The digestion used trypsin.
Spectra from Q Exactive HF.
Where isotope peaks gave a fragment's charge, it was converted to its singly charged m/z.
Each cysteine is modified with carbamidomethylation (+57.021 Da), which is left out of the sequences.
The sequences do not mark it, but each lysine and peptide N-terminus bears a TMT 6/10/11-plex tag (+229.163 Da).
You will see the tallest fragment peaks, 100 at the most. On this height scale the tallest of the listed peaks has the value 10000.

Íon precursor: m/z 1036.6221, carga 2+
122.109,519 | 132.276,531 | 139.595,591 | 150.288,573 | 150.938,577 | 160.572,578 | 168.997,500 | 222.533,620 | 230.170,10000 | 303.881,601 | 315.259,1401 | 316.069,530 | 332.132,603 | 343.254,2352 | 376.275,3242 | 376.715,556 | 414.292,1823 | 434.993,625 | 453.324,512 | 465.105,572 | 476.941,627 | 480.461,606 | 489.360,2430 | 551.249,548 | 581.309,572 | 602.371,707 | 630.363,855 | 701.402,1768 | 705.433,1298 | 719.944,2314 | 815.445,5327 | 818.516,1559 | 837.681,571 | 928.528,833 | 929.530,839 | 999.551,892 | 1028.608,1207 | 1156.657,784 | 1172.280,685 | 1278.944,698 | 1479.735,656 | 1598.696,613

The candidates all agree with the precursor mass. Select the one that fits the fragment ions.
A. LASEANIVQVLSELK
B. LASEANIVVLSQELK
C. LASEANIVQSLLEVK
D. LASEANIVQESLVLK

A (LASEANIVQVLSELK). How many b and y ions match? 10 for A, 8 for B, 7 for C and 8 for D.

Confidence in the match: confident, 99%
Peaks accounted for:
230.17 tag ion
315.26 a1
343.25 b1
376.28 y1
414.29 b2
489.36 y2
602.37 a4
630.36 b4
701.40 b5
705.43 y4
815.45 b6
818.52 y5
928.53 b7
929.53 b7 M+1
1028.61 y7-NH3